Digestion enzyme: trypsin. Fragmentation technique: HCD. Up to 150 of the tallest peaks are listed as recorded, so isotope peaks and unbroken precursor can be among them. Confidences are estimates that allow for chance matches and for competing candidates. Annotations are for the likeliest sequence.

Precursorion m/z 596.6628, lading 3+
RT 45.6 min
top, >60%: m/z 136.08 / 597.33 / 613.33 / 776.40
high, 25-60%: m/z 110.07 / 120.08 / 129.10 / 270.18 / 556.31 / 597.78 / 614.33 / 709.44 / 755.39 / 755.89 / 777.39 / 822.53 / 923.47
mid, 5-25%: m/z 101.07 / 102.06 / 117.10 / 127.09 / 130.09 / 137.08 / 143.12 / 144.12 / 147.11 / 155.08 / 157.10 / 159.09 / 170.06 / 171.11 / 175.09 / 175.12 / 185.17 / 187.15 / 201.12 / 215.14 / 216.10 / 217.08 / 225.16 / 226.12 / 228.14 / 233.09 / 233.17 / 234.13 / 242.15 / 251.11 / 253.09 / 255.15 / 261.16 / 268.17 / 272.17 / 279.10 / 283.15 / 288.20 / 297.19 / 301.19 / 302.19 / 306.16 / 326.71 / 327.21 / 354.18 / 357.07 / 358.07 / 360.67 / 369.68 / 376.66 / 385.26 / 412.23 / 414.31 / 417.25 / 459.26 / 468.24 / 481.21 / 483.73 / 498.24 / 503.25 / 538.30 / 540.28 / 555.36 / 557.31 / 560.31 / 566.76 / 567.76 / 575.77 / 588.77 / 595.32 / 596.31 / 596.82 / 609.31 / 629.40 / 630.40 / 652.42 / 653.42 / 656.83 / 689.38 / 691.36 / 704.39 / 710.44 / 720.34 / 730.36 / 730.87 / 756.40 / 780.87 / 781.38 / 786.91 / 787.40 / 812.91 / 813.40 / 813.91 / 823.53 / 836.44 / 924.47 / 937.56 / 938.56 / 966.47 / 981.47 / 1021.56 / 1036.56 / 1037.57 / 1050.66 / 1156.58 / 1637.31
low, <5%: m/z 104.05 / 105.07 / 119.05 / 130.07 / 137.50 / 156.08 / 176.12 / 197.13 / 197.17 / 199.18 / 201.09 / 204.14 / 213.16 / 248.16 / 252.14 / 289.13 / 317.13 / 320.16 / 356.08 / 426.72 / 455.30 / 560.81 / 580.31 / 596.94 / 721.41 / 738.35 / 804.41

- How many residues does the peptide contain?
  The peptide is 16 residues long.

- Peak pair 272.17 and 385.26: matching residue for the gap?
  A difference of 113.09 is observed; it matches leucine or isoleucine (L/I), residue mass 113.08.

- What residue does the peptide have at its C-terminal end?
  Arginine, i.e. R.

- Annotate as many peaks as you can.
  175.12 [y1 +R]; 272.17 [y2 +P]; 385.26 [y3 +L]; 555.36 [y5 +GI]; 652.42 [y6 +P]; 326.71 [y6++]; 709.44 [y7 +G]; 822.53 [y8 +L]; 937.56 [y9 +N(+0.98)]; 253.09 [b2 +HD]; 481.21 [b4 +LD]; 609.31 [b5 +K]; 738.35 [b6 +E]; 369.68 [b6++]; 966.47 [b8 +IN(+0.98)]; 483.73 [b8++]; 540.28 [b9++ +L]; 255.15 [y2-NH3]; 720.34 [b6-H2O]; 360.67 [b6-H2O++]; 268.17 [int(LGP)]; 102.06 [imm. E]; 110.07 [imm. H]; 176.12 [y1 isotope]; 327.21 [y6++ isotope]; 653.42 [y6 isotope]; 710.44 [y7 isotope]; 938.56 [y9 isotope]

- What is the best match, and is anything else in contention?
  HDLDKEIN(+0.98)LGPGILPR [very high, 99%]